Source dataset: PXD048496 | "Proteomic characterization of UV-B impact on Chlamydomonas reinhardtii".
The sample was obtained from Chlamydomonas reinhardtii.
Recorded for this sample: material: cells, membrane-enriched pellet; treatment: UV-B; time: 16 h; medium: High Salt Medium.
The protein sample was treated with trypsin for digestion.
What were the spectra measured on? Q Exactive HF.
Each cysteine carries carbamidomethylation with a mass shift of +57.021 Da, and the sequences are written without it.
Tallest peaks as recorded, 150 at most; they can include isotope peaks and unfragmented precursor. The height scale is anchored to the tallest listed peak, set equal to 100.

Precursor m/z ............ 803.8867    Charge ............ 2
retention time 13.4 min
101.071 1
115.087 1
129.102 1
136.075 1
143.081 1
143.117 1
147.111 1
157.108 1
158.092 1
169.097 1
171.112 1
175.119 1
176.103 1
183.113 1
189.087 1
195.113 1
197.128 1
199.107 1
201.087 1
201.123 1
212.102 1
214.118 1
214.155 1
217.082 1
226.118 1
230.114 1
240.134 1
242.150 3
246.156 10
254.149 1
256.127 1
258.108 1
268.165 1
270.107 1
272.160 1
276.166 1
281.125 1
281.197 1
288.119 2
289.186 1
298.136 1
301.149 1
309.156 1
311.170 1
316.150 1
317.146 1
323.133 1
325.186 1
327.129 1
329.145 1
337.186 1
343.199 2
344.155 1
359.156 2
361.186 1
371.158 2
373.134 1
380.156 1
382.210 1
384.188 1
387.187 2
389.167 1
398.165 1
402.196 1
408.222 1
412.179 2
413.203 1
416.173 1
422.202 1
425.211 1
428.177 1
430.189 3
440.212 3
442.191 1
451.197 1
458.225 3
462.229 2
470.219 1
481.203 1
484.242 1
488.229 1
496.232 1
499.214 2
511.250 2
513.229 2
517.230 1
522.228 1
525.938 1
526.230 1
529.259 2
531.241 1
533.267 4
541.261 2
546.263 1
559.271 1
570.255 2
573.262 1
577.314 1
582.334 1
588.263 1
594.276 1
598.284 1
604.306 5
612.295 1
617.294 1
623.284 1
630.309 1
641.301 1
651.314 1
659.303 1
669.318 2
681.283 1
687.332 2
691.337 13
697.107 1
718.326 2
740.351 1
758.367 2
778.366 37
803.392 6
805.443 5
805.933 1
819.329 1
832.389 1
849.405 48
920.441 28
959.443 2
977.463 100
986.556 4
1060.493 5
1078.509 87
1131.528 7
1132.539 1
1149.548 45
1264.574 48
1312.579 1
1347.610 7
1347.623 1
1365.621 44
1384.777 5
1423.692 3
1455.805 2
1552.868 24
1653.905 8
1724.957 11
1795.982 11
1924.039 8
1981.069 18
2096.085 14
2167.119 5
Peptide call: AAVTDATGAASSAATDAR
Match probability: 98%
Modifications: none
Elemental formula: C63H107N21O28
Calculated mass: 1605.7594 Da
Mass error: -0.4 ppm
Intensity explained: 74%
Backbone bonds with an ion: 16 of 17
Precursor neutral mass: 1605.759 Da
Explained peaks:
115.087 a2
143.081 b2
143.117 int(AV-CO)
157.108 y1-H2O
158.092 y1-NH3
171.112 int(AV)
175.119 y1
183.113 int(VT-H2O)
189.087 int(TD-CO)
201.123 int(VT)
212.102 int(ATG-H2O)
214.155 a3
217.082 int(TD)
230.114 int(ATG)
242.150 b3
246.156 y2
254.149 int(AVT-H2O)
270.107 int(TDA-H2O)
272.160 int(AVT)
288.119 int(TDA)
301.149 int(ATGA)
316.150 int(VTD)
317.146 int(AASS)
325.186 b4-H2O
343.199 b4
344.155 y3-NH3
359.156 int(AATD)
361.186 y3
387.187 int(AVTD)
389.167 int(TDAT)
425.211 y9++
440.212 b5-H2O
458.225 b5
462.229 y4
511.250 b6-H2O
529.259 b6
531.241 y12-NH3++
533.267 y5
604.306 y6
612.295 b7-H2O
630.309 b7
669.318 b8-H2O
687.332 b8
691.337 y7
740.351 b9-H2O
758.367 b9
778.366 y8
849.405 y9
920.441 y10
977.463 y11
1060.493 y12-H2O
1078.509 y12
1131.528 y13-H2O
1132.539 y13-H2O M+1
1149.548 y13
1264.574 y14
1347.610 y15-H2O
1365.621 y15